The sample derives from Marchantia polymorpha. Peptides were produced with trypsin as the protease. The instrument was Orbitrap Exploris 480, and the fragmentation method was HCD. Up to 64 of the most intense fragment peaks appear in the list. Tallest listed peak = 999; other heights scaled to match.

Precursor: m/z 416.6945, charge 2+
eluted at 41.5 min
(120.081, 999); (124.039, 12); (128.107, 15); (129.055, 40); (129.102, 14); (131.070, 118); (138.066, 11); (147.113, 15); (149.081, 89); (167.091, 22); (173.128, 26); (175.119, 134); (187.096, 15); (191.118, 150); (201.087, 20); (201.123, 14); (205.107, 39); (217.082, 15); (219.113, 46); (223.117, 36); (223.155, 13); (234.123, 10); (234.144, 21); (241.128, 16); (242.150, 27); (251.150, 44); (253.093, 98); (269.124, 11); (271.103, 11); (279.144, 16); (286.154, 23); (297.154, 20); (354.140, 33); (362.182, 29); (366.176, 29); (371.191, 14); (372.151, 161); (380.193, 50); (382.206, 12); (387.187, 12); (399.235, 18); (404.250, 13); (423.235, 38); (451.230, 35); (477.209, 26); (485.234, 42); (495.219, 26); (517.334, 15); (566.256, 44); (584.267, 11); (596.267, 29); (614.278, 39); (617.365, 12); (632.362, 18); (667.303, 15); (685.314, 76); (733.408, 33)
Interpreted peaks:
120.081 imm. F
372.151 y(3)
191.118 a(2)
253.093 HD internal
685.314 y(6)
380.193 ELH internal
219.113 b(2)
251.150 LH internal
485.234 y(4)
614.278 y(5)
451.230 AELH internal
354.140 y(3)-H2O
596.267 y(5)-H2O
362.182 ELH-H2O internal
366.176 LHD internal
495.219 ELHD internal
201.087 AE internal
667.303 y(6)-H2O
217.082 y(2)-H2O
223.155 LH-CO internal
Assignment: FAELHDT
Probability: 0.95
Molecular formula: C37H53N9O13; Error: -2.2 ppm; Explained intensity: 66%; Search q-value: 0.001; Precursor neutral mass: 831.374 Da; Order not fixed by the main ion series: H5-T7